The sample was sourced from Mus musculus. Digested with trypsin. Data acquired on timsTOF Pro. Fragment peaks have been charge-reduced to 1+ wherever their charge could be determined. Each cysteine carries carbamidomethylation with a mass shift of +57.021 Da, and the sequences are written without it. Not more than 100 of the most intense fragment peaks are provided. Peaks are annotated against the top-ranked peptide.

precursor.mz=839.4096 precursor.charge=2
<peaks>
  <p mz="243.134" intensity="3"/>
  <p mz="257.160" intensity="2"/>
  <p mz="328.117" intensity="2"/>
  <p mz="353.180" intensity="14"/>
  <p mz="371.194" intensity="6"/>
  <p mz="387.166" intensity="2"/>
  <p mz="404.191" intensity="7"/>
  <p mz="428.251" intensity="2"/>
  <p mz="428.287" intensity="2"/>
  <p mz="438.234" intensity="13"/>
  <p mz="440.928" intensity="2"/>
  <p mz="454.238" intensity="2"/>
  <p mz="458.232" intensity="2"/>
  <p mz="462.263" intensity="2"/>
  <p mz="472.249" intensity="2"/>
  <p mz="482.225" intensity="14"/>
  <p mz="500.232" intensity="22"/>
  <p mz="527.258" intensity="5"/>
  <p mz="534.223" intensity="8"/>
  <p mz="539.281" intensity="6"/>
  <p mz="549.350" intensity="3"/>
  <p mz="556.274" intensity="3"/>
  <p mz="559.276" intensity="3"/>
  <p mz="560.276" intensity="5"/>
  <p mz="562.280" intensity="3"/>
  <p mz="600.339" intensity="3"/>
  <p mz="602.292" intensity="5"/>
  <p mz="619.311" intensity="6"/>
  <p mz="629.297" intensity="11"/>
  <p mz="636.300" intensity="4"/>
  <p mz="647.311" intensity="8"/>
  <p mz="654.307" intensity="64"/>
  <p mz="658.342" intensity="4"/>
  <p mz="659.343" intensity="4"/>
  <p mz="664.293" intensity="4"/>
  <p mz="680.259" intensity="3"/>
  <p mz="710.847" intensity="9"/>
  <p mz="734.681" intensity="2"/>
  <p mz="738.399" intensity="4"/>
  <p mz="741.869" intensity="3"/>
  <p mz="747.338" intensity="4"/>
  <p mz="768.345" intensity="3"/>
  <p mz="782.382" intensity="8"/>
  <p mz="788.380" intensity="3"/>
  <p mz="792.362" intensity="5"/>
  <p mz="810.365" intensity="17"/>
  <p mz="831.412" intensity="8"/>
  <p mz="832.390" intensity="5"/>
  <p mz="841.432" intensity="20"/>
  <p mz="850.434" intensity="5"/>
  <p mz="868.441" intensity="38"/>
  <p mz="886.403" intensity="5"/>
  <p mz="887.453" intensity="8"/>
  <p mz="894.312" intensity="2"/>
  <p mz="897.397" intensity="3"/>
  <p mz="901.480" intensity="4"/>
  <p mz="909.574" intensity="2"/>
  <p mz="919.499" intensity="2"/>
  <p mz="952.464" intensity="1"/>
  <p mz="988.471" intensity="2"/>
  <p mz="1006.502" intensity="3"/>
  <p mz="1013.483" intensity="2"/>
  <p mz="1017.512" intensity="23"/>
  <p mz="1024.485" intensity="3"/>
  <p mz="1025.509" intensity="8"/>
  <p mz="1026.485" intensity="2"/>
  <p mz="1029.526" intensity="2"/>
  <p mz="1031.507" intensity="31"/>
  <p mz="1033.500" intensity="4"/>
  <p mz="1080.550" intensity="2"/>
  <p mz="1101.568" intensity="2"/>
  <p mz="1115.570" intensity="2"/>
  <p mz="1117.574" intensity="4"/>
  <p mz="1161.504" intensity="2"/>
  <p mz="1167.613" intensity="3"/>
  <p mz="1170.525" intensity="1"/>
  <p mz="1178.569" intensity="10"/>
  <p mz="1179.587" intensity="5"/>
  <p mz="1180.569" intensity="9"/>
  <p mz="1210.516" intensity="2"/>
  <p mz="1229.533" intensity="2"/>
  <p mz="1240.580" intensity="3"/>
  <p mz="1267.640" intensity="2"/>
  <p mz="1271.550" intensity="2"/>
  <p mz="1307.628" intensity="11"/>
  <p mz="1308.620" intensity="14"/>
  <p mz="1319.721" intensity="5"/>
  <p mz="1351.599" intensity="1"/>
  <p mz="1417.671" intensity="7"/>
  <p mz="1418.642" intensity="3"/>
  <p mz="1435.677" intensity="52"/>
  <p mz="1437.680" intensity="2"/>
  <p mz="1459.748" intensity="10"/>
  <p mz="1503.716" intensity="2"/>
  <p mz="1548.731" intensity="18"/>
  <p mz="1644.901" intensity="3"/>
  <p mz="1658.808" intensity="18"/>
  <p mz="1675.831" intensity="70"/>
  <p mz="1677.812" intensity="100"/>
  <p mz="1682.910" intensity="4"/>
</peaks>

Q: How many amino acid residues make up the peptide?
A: Residue count: 12.

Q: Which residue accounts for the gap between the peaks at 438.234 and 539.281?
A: They sit 101.047 apart, and that matches threonine (T) (residue mass 101.048).

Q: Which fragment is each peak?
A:
438.234	y3 +YQK
539.281	y4 +T
654.307	y5 +D
868.441	y6 +K[hydroxyisobutyryl]
1031.507	y7 +Y
1178.569	y8 +F
1307.628	y9 +E
1435.677	y10 +Q
1548.731	y11 +L
243.134	b2 +EL
371.194	b3 +Q
500.232	b4 +E
647.311	b5 +F
810.365	b6 +Y
1024.485	b7 +K[hydroxyisobutyryl]
1240.580	b9 +DT
257.160	y2-H2O
636.300	y5-H2O
850.434	y6-H2O
1013.483	y7-H2O
1417.671	y10-H2O
1418.642	y10-NH3
353.180	b3-H2O
482.225	b4-H2O
629.297	b5-H2O
792.362	b6-H2O
1006.502	b7-H2O
619.311	a5

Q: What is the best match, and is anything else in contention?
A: ELQEFYK[hydroxyisobutyryl]DTYQK
Conf.: 0.90
Alternative assignments: none close

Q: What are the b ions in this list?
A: b2, b3, b4, b5, b6, b7 and b9.

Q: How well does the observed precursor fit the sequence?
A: That is an error of +6.7 ppm, since the calculated m/z is 839.4040.